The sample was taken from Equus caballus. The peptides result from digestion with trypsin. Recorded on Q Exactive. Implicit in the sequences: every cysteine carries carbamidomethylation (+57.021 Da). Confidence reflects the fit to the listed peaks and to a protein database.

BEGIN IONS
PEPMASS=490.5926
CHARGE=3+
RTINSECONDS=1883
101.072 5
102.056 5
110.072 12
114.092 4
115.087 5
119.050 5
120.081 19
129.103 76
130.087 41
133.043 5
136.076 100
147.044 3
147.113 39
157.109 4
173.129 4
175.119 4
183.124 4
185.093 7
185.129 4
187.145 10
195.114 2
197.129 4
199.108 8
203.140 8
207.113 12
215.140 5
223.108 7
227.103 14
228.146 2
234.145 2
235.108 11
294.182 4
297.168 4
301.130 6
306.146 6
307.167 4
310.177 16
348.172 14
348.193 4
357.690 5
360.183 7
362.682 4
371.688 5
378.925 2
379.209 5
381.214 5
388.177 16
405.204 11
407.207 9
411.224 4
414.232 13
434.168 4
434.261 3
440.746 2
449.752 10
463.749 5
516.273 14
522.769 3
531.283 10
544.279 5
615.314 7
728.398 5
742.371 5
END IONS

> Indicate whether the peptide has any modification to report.
Negative.

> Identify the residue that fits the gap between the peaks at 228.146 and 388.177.
A difference of 160.031 is observed; it matches cysteine (C) with carbamidomethylation, residue mass 160.031.

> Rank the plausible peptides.
RACKPEIAYAYK (99%)

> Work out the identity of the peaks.
imm Y = 136.076, y1-H2O+ = 129.103, y1-NH3+ = 130.087, y1+ = 147.113, y2+ = 310.177, b3+ = 388.177, b4+ = 516.273, internal-PE = 227.103, internal-AY-CO = 207.113, internal-AY = 235.108, internal-PE-CO = 199.108, a3+ = 360.183, y5+ = 615.314, internal-AYA = 306.146, b6+ = 742.371, imm E = 102.056, b6++ = 371.688, y4+ = 544.279, y6+ = 728.398, b8++ = 463.749, y3+ = 381.214, imm C(cam) = 133.043, internal-IAY = 348.193, internal-PEIA = 411.224, b5++ = 307.167, b6-H2O++ = 362.682, internal-IA = 185.129, b2+ = 228.146

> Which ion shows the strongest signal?
The peak at m/z 136.076 belongs to imm Y, i.e. the immonium ion of tyrosine.